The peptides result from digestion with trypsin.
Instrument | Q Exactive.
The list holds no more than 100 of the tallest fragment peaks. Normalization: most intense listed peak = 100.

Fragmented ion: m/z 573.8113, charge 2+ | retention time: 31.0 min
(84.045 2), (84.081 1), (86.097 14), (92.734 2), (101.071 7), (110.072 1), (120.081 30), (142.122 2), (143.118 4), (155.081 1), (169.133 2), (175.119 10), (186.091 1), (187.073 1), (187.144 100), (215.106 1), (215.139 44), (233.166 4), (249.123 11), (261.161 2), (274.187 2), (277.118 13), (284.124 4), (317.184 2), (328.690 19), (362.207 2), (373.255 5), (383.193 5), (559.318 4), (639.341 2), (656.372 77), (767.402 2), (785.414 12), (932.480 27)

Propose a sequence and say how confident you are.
{"TLFEPGEVVR": "near certain"}

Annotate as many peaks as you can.
84.05  Imm-E-H2O
86.10  Imm-L/I
120.08  Imm-F
155.08  internal-PG
175.12  y1
187.07  internal-GE
187.14  a2
215.14  b2
233.17  internal-LF-CO
249.12  internal-FE-CO
261.16  internal-LF
274.19  y2
277.12  internal-FE
284.12  internal-EPG
328.69  y6++
362.21  b3
373.26  y3
383.19  internal-PGEV
559.32  y5
639.34  y6-NH3
656.37  y6
767.40  y7-H2O
785.41  y7
932.48  y8

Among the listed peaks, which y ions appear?
y1, y2, y3, y5, y6, y7 and y8.

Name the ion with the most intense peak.
That's a2 at m/z 187.144, in other words the first 2 residues (TL), charge 1+, minus CO.

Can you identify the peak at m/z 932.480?
The ion y8 accounts for m/z 932.480: the last 8 residues (FEPGEVVR), charge 1+.